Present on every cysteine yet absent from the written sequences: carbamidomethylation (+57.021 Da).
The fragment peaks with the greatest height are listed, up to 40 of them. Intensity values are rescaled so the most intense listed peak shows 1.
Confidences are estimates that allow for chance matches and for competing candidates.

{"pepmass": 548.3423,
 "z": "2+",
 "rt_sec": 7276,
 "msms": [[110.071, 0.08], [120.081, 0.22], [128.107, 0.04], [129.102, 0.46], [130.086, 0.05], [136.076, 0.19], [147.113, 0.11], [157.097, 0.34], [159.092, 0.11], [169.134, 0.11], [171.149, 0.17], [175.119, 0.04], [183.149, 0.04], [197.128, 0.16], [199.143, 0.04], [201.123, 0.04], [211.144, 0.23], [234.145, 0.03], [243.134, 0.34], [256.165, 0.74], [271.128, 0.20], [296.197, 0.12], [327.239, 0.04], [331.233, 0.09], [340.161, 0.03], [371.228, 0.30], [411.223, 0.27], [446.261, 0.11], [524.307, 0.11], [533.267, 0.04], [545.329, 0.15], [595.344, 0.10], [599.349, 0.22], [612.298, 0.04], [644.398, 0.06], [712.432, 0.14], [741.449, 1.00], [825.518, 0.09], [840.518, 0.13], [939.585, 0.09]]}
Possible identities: {"GVVVPVVDLAK": "99%"}
Chemical formula: C51H90N12O14; Monoisotopic mass: 1094.6699 Da; Intensity explained: 69%; Bond coverage: 8 of 10; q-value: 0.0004; Protein match: Chemotaxis protein ec 2.7.3 (NAMH_0361, B9L826); Order not fixed by the main ion series: G1-V2, L9-A10
Peak labels:
- 741.449: y7
- 256.165: b3
- 129.102: a2
- 157.097: b2
- 371.228: y7 2+
- 411.223: int. PVVD
- 171.149: int. VV-CO
- 197.128: int. VP
- 545.329: y5
- 840.518: y8
- 296.197: int. VVP
- 446.261: y4
- 524.307: int. PVVDL
- 147.113: y1
- 169.134: int. VP-CO
- 595.344: int. PVVDLA
- 939.585: y9
- 331.233: y3
- 644.398: y6
- 130.086: y1-NH3
- 201.123: y2-NH3
- 199.143: int. VV

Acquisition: Organism(s): Nautilia sp. PV-1. Sample details: strain: PV-1; material: cells; genome: NZ_CP026530. The protease here was trypsin. Measurements were performed with Q Exactive HF as the instrument.